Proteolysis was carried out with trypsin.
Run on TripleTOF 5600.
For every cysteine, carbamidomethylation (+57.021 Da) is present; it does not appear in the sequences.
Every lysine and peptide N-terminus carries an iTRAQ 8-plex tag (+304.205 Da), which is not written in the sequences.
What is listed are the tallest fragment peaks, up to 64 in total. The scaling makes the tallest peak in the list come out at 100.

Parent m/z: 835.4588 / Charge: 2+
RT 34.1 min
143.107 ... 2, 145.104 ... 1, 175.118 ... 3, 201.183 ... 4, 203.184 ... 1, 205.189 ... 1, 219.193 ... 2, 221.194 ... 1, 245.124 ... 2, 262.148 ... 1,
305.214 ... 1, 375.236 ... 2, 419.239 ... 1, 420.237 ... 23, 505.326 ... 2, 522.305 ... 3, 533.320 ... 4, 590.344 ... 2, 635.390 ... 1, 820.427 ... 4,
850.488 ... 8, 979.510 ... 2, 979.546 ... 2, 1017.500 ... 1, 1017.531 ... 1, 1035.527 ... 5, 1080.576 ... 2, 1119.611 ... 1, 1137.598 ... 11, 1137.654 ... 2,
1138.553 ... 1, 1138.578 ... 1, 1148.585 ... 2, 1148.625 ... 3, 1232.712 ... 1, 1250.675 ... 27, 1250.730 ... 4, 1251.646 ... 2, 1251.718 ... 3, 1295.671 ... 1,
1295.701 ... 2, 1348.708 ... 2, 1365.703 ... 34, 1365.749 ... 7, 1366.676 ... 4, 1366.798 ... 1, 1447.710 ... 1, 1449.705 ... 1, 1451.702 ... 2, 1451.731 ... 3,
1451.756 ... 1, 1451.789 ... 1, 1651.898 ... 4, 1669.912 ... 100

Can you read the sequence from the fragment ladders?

Precursor m/z 835.4588, charge 2+, neutral mass 1668.903 Da.

We read the y series from the C-terminus, starting from water plus a proton (19.018):
y1 175.118: +156.100 = R
y2 262.148: +87.030 = S
y3 375.236: +113.088 = L/I
y4 522.305: +147.069 = F
y5 635.390: +113.085 = L/I
y7 850.488: +215.098 = possibly N + T, or Q + S
y9 1080.576: +230.088 = possibly E + T
y10 1137.598: +57.022 = G
y11 1250.675: +113.077 = L/I
From the end of the y ladder to the whole peptide (MH+): 419.24 = D with the terminal +304.21

The b series is read from the N-terminus and starts from a proton (1.007):
b1 420.237: +419.230 = D with the terminal +304.21
b2 533.320: +113.083 = L/I
b3 590.344: +57.024 = G
b5 820.427: +230.083 = possibly E + T
b7 1035.527: +215.100 = possibly N + T, or Q + S
b8 1148.625: +113.098 = L/I

Result: DLG[230.083 Da][215.100 Da]LFLSR, incomplete where a mass is shown. Each L may be isoleucine.

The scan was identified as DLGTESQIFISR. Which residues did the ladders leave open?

TE accounts for the 230.083 gap (calc. 230.090).
SQ accounts for the 215.100 gap (calc. 215.091).
Total: 1668.899 Da calculated, 1668.903 Da from the precursor.

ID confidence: high, 99%
Peak labels:
y1	175.12
y2-NH3	245.12
y2	262.15
intact tag	305.21
y3	375.24
b1	420.24
a2	505.33
y4	522.31
b2	533.32
b3	590.34
y5	635.39
b5	820.43
y7	850.49
y8	979.51
b7-H2O	1017.53
b7	1035.53
y9	1080.58
y10	1137.60
b8	1148.63
y11	1250.68
b9	1295.67
prec	1669.91